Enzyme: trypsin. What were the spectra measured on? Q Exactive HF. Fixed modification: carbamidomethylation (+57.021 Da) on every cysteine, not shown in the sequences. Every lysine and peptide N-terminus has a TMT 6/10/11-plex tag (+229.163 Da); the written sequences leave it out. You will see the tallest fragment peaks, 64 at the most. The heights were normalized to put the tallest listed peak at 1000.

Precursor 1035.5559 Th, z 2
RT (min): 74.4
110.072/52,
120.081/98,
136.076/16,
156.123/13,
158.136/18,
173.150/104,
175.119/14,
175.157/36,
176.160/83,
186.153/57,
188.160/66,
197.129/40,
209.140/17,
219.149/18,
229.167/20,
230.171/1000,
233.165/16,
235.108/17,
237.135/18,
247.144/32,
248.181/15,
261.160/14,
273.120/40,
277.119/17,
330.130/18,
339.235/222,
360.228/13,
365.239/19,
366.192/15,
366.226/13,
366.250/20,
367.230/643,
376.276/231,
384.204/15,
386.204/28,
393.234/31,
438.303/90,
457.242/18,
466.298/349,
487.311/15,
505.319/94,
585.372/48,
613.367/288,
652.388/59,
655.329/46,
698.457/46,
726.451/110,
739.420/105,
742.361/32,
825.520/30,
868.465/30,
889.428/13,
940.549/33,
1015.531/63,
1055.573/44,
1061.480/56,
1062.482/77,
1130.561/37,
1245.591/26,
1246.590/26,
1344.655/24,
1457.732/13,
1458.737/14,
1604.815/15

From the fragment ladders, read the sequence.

The neutral mass of the precursor (m/z 1035.5559, 2+) is 2069.097 Da.

Series: y; read from: C-terminus; start: water plus a proton (19.018):
y1 376.276: +357.258 = K(+229.16)
y2 505.319: +129.043 = E
y3 652.388: +147.069 = F
y4 739.420: +87.032 = S
y5 868.465: +129.045 = E
y6 1015.531: +147.066 = F
y7 1130.561: +115.030 = D
y8 1245.591: +115.030 = D
y9 1344.655: +99.064 = V
y10 1457.732: +113.077 = L/I
y11 1604.815: +147.083 = F
What remains between the final y ion and the whole peptide (MH+)? 465.29 = a gap consistent with H + V, after taking off the terminal +229.16

b ladder as read from the N-terminus, with a proton (1.007) as the base:
b1 367.230: +366.223 = H with the terminal +229.16
b2 466.298: +99.068 = V
b3 613.367: +147.069 = F
b4 726.451: +113.084 = L/I
b5 825.520: +99.069 = V
b6 940.549: +115.029 = D
b7 1055.573: +115.024 = D

Match = HVFIVDDFESFEK, mass (calc.) = 2069.088 Da. The mass differences alone cannot distinguish L from I.

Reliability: very strong
Fragment matches: H immonium at 110.072, F immonium at 120.081, int. VF-CO at 219.149, cleaved tag at 230.171, int. FI-CO at 233.165, int. SF at 235.108, int. VF at 247.144, int. FI at 261.160, int. FE at 277.119, int. VDD at 330.130, a1 at 339.235, int. VFI at 360.228, b1 at 367.230, y1 at 376.276, a2 at 438.303, b2 at 466.298, y2-H2O at 487.311, y2 at 505.319, a3 at 585.372, b3 at 613.367, y3 at 652.388, a4 at 698.457, b4 at 726.451, y4 at 739.420, b5 at 825.520, y5 at 868.465, b6 at 940.549, y6 at 1015.531, b7 at 1055.573, y7 at 1130.561, y8 at 1245.591, y8 iso1 at 1246.590, y9 at 1344.655, y10 at 1457.732, y10 iso1 at 1458.737, y11 at 1604.815